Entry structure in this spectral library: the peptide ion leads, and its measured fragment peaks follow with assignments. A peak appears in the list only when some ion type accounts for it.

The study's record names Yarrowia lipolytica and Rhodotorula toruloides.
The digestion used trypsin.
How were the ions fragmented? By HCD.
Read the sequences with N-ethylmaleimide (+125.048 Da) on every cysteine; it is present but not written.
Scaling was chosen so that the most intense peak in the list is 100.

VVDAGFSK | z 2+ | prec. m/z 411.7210
120.080	22	F immonium
129.101	30	y1-H2O
130.086	8	y1-NH3
147.112	10	y1
171.148	84	a2
199.143	12	b2
234.144	22	y2
244.091	7	internal DAG
314.171	6	b3
362.193	7	y7 2+
381.212	7	y3
438.234	15	y4
509.271	23	y5
624.298	100	y6
723.369	31	y7
Chance of being right: 99%

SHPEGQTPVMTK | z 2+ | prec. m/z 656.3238
110.070	2	H immonium
129.101	2	y1-H2O
130.086	1	y1-NH3
147.112	3	y1
197.102	11	a2
199.107	1	internal TP
207.086	3	b2-H2O
225.097	75	b2
227.101	3	internal PE
248.160	5	y2
379.200	4	y3
412.185	1	internal PEGQ
451.195	2	b4
513.227	3	internal PEGQT
535.271	2	y10-H2O 2+
544.276	17	y10 2+
575.322	13	y5
603.796	2	y11-H2O 2+
612.805	4	y11 2+
676.369	3	y6
719.311	2	b7-H2O
737.321	4	b7
861.447	9	y8
933.440	5	b9
990.492	6	y9
1064.483	3	b10
1069.532	6	y10-H2O
1070.515	2	y10-NH3
1087.543	100	y10
Chance of being right: 99%

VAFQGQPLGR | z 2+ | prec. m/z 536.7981
120.080	33	F immonium
143.117	14	a2
171.112	21	b2
175.119	4	y1
191.117	4	internal AF-CO
219.112	3	internal AF
232.140	9	y2
276.134	28	internal FQ
314.146	2	internal QGQ
318.181	6	b3
347.170	4	internal AFQ
378.212	9	y7 2+
442.277	56	y4
443.232	9	y8-NH3 2+
446.241	5	b4
451.746	31	y8 2+
461.213	5	internal FQGQ
478.748	2	y9-NH3 2+
487.265	5	y9 2+
503.258	2	b5
570.336	10	y5
610.325	3	y6-NH3
627.357	100	y6
631.317	3	b6
738.390	12	y7-NH3
755.415	46	y7
885.459	3	y8-NH3
902.484	37	y8
956.502	2	y9-NH3
973.519	13	y9
Chance of being right: 99%

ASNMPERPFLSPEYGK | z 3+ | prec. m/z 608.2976
120.080	1	F immonium
129.101	4	y1-H2O
130.086	1	y1-NH3
131.080	3	a2
136.075	2	Y immonium
147.112	3	y1
159.075	3	b2
202.081	2	internal SN
204.133	4	y2
255.108	2	b3-H2O
273.118	10	b3
367.197	6	y3
376.164	1	a4
383.202	1	internal PER
404.157	2	b4
515.751	6	b9 2+
593.293	7	y5
597.318	3	y10 2+
661.843	3	y11 2+
680.326	4	y6
701.354	3	y12-H2O 2+
710.367	100	y12 2+
740.412	2	internal PERPFL
775.888	20	y13 2+
793.404	1	y7
824.391	3	y14-NH3 2+
832.909	18	y14 2+
867.912	2	y15-NH3 2+
876.425	7	y15 2+
1030.495	2	b9
1037.529	3	y9
Chance of being right: 99%

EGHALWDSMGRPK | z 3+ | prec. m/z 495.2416
110.070	21	H immonium
147.112	21	y1
159.075	26	a2
159.091	23	W immonium
294.665	13	y5 2+
324.128	14	b3
338.183	33	y6 2+
338.664	13	b6-H2O 2+
377.156	16	b4-H2O
395.165	15	b4
395.696	14	y7 2+
396.178	12	b7-H2O 2+
433.220	25	y11 3+
452.226	14	y12 3+
457.287	100	y4
489.238	87	precursor-H2O 3+
508.251	26	b5
588.328	54	y5
675.360	66	y6
694.332	12	b6
790.384	40	y7
791.347	14	b7-H2O
809.359	20	b7
878.385	15	b8-H2O
Chance of being right: 99%